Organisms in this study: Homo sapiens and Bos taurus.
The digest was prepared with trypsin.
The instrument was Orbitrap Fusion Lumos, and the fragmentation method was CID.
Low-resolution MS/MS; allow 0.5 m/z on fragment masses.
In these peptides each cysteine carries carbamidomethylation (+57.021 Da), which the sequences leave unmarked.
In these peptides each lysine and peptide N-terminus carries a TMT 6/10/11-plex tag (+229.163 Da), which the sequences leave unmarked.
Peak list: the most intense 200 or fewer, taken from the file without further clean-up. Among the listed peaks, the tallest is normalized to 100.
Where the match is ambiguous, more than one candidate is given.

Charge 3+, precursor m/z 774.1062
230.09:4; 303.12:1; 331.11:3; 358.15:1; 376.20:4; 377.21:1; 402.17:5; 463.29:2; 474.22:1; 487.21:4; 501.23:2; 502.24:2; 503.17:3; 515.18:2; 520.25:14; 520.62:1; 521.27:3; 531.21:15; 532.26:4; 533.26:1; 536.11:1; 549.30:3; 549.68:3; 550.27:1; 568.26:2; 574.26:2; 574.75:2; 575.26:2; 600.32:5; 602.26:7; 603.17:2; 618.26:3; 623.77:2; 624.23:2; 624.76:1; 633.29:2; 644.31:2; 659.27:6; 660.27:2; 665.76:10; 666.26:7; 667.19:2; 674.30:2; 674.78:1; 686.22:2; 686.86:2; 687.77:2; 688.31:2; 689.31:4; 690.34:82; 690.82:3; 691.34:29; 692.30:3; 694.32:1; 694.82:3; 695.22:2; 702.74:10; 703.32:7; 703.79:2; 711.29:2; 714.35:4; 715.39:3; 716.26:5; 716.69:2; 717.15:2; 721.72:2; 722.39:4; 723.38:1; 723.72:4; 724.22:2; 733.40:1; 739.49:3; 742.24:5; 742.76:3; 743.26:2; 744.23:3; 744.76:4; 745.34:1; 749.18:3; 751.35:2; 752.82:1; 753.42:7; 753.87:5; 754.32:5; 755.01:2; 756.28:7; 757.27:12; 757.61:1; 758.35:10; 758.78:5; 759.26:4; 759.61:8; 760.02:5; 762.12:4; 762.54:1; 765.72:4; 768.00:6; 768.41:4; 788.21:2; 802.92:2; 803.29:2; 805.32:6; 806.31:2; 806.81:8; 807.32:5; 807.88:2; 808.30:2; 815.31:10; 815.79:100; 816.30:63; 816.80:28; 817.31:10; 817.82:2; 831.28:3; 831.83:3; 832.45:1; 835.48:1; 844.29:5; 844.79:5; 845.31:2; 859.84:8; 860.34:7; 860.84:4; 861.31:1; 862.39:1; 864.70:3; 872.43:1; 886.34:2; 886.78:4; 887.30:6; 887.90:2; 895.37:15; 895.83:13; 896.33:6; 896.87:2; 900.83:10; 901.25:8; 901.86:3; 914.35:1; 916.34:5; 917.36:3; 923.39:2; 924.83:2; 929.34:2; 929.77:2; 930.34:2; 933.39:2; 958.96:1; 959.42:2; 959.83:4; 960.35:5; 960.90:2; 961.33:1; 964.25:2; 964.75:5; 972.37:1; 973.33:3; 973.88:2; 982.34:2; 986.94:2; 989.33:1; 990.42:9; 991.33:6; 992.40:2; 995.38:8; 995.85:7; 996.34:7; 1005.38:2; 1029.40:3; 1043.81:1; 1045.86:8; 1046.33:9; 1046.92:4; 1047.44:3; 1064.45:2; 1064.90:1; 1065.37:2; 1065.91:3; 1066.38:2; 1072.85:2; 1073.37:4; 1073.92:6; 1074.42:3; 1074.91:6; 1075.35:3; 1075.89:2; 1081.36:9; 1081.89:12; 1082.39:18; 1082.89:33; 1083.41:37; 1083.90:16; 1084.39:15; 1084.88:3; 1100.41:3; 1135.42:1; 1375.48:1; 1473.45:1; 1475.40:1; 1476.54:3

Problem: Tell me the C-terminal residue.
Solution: K (lysine).

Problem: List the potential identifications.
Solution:
#1 TAEAGGVTGKGQDGIGSK, 0.99

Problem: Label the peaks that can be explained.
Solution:
b1 331.11
y1 376.20
y1 13C 377.21
b2 402.17
y2 463.29
y3-H2O 502.24
y3 520.25
b3 531.21
b3 13C 532.26
b4 602.26
b4 13C 603.17
b5 659.27
b5 13C 660.27
b10^2 665.76
y9^2 674.30
y5 690.34
y10^2 702.74
b6 716.26
y6 805.32
y6 13C 806.31
b7 815.31
b13^2 815.79
y15^2 895.37
b15^2 900.83
y8 990.42
y8 13C 991.33

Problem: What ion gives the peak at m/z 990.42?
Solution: That's y8 at m/z 990.42, in other words the last 8 residues (GQDGIGSK), charge 1+.